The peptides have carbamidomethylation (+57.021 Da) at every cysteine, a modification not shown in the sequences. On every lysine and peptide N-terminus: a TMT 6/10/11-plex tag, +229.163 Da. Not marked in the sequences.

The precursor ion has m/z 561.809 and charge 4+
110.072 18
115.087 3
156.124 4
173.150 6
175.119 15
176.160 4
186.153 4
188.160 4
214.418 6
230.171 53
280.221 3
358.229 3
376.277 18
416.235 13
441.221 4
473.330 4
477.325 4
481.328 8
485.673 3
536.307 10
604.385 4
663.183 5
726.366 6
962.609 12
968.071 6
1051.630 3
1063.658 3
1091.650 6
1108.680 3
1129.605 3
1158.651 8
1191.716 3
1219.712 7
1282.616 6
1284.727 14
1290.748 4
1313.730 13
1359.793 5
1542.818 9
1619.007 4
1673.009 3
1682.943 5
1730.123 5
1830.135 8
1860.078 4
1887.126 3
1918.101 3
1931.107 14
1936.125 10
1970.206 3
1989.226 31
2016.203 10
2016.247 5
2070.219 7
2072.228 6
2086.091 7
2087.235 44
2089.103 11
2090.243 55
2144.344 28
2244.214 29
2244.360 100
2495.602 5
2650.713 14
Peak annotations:
  230.171 whole tag
  2244.214 prec
  110.072 Imm-H
  175.119 y1
  962.609 b4
  1219.712 b6
  726.366 y5
  1091.650 b5
  1282.616 y10
  1290.748 b7
  441.221 y3
  1191.716 a6
  1063.658 a5
Candidate peptides:
1. KFLDEQAIDREHER [highly likely, 90%]
Molecular formula: C92[13C]8H160N26[15N]2O30; Calculated monoisotopic mass: 2243.2064 Da; Share of listed intensity explained: 23%; Source protein: A-kinase anchor protein 9 (AKAP9, Q99996); Protein positions: 2067-2080; Taxon: Homo sapiens; Measured neutral mass: 2243.207 Da; Stretches of unproven order: K1-D4, I8-D9, R10-E11, H12-E13

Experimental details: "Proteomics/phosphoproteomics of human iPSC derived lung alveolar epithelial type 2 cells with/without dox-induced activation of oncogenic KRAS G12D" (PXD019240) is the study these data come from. The sample was obtained from Homo sapiens. The sample: strain: iPSC line with NKX2-1 GFP and SFTPC tdTomato reporters; material: iPSC-derived alveolar epithelial type 2 cells; genotype: doxycycline-inducible KRAS G12D in AAVS1; extract: whole proteome; tmt mix: doxycycline vs vehicle. The sample was digested using trypsin. The experiment used Q Exactive HF-X as its mass spectrometer. Peaks come from MaxQuant's processed lists, in which most multiply charged fragments are given as 1+.